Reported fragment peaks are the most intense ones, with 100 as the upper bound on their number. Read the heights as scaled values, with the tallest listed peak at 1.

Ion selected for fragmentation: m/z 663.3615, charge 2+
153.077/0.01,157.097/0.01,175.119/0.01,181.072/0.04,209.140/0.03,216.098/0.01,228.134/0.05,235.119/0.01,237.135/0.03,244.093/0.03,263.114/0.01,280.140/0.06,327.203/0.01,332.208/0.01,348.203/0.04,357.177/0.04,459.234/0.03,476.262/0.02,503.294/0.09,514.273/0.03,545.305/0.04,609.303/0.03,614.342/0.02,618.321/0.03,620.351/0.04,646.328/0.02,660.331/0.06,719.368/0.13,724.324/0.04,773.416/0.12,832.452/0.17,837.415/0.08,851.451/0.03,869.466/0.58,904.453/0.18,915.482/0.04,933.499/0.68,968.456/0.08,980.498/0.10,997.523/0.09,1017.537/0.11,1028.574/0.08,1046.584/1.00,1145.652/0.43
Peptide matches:
1) (carb)-HVLTLTDQVTR: fairly high
PTMs: carbamylation on the N-terminus
Chemical formula: C56H96N18O19
Backbone bonds with an ion: 8 of 10
Protein's organism: Homo sapiens
Ion assignments: y1 175.119; y4 503.294; y5 618.321; y6 719.368; y7 832.452; y8 933.499; y9 1046.584; y10 1145.652; b1 181.072; b2 280.140; y8-H2O 915.482; y9-H2O 1028.574; b4-H2O 476.262; a1 153.077; internal-DQ-CO 216.098; internal-QV 228.134; internal-DQ 244.093

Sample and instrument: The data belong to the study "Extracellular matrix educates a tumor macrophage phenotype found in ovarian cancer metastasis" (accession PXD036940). In terms of species, the sample is from Homo sapiens. Sample details: clinical group: ovarian cancer metastasis; extract: ECM enrichment, urea solubilization, trypsin digest. Digested with trypsin. What were the spectra measured on? Q Exactive.